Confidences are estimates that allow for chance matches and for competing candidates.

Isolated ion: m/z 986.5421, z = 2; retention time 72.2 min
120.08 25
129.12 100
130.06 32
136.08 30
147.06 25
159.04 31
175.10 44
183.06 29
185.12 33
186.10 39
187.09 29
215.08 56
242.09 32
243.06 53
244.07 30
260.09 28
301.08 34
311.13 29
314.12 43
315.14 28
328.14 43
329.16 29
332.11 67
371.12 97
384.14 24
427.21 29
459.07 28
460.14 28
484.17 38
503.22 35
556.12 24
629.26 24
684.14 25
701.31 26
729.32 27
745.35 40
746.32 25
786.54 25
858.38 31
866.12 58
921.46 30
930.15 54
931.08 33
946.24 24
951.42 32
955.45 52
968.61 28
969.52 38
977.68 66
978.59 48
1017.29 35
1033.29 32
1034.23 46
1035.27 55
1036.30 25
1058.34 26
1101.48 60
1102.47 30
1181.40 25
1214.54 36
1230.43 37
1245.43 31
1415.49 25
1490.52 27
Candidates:
#1 LKGTNDELNELLESLKR 99%
Modified residues: none
Explained intensity: 23%
Measured neutral mass: 1971.070 Da
Peaks accounted for: prec-H2O++ (977.68) | y9 (1101.48) | y15++ (866.12) | y16++ (930.15) | y1 (175.10) | y6 (745.35) | y10 (1214.54) | y4 (503.22) | b2 (242.09) | y7 (858.38) | y9 iso1 (1102.47) | y6 iso1 (746.32) | b6 (629.26)

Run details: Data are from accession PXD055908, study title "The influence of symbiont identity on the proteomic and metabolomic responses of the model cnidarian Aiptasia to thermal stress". Species: Exaiptasia diaphana. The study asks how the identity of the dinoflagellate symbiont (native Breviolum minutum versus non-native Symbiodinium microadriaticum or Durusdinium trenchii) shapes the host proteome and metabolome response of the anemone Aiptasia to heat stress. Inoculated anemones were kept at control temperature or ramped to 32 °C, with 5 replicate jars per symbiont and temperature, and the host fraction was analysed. Recorded for this sample: material: host tissue fraction (symbionts removed). The proteins underwent trypsin digestion. Note that the data were acquired on Orbitrap Fusion Lumos with HCD fragmentation. Fragments were measured at unit resolution, so match them within 0.5 m/z.